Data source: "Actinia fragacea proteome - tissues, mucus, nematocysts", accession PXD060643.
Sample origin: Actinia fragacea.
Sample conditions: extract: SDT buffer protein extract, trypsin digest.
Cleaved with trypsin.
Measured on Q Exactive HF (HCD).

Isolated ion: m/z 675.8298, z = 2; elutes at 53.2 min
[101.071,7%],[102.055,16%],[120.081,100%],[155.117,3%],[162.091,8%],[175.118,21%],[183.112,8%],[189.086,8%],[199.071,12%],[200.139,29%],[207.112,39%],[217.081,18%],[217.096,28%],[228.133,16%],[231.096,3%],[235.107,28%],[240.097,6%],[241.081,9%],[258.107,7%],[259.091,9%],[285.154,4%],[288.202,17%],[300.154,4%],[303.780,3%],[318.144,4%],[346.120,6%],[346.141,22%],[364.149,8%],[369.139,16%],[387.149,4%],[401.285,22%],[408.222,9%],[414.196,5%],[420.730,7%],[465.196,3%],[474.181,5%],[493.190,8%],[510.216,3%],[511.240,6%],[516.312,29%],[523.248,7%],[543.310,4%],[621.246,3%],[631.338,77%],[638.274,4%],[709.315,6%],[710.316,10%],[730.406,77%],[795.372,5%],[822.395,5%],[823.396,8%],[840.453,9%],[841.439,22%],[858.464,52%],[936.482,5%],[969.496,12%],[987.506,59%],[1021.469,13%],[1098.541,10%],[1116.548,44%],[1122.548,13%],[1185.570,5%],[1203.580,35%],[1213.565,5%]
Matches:
1. FSEEQVDDILR (0.99)
Formula: C58H91N15O22
Precursor mass error: -0.9 ppm
Cleavages seen: 10 of 10
Measured neutral mass: 1349.645 Da
Order not fixed by the main ion series: none
Peak annotations:
175.118 y1
288.202 y2
401.285 y3
516.312 y4
631.338 y5
730.406 y6
858.464 y7
987.506 y8
1116.548 y9
1203.580 y10
235.107 b2
364.149 b3
493.190 b4
621.246 b5
840.453 y7-H2O
841.439 y7-NH3
420.730 y7-H2O(2+)
969.496 y8-H2O
1098.541 y9-H2O
1185.570 y10-H2O
217.096 b2-H2O
346.141 b3-H2O
207.112 a2
465.196 a4
189.086 int SE-CO
199.071 int SE-H2O
200.139 int QV-CO
217.081 int SE
228.133 int QV
231.096 int EE-CO
240.097 int EQ-H2O
241.081 int EE-H2O
258.107 int EQ
259.091 int EE
346.120 int SEE
369.139 int EEQ-H2O
387.149 int EEQ
474.181 int SEEQ
101.071 immonium Q
102.055 immonium E
120.081 immonium F